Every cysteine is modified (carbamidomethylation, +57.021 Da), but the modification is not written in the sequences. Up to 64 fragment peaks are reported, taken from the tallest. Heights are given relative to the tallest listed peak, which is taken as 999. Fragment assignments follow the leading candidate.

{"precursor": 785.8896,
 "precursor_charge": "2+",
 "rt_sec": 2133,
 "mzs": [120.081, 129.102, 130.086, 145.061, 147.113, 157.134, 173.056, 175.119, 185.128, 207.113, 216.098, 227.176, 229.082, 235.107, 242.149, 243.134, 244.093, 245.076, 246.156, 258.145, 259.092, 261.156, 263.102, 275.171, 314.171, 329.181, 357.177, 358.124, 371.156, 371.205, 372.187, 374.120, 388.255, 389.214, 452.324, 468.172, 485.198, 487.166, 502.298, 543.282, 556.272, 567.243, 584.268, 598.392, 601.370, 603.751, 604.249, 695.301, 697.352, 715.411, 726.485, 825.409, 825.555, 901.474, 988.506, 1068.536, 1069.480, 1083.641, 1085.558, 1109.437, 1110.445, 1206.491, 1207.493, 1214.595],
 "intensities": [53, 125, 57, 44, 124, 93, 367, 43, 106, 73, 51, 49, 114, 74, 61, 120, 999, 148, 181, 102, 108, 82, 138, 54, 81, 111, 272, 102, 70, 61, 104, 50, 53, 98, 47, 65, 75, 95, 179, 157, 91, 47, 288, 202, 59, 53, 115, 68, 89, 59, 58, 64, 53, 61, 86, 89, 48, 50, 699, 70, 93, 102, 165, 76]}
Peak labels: 147.11 -> y1 +K, 261.16 -> y2 +N, 389.21 -> y3 +Q, 502.30 -> y4 +I, 601.37 -> y5 +V, 715.41 -> y6 +N, 901.47 -> y8 +GE, 988.51 -> y9 +S, 1085.56 -> y10 +P, 543.28 -> y10²⁺, 1214.60 -> y11 +E, 173.06 -> b1 +[Carbamyl]-E, 244.09 -> b2 +A, 357.18 -> b3 +L, 1069.48 -> b10, 129.10 -> y1-H2O, 130.09 -> y1-NH3, 371.21 -> y3-H2O, 372.19 -> y3-NH3, 1068.54 -> y10-NH3, 145.06 -> a1, 216.10 -> a2, 329.18 -> a3, 157.13 -> int. AL-CO, 185.13 -> int. AL, 242.15 -> int. IQ, 243.13 -> int. LE, 314.17 -> int. ALE, 371.16 -> int. EPSG, 485.20 -> int. PSGEN, 584.27 -> int. PSGENV
Top hit: [Carbamyl]-EALEPSGENVIQNK
Est. probability: 99%
Alternative assignments: none
Formula: C65H107N19O26
Intensity explained: 63%
Bond coverage: 12 of 13
Source protein: Erlin-1 (ERLIN1, O75477)
Stretches of unproven order: G7-E8

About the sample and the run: Organism(s): Homo sapiens. For digestion, trypsin was used. Spectra were acquired by HCD fragmentation.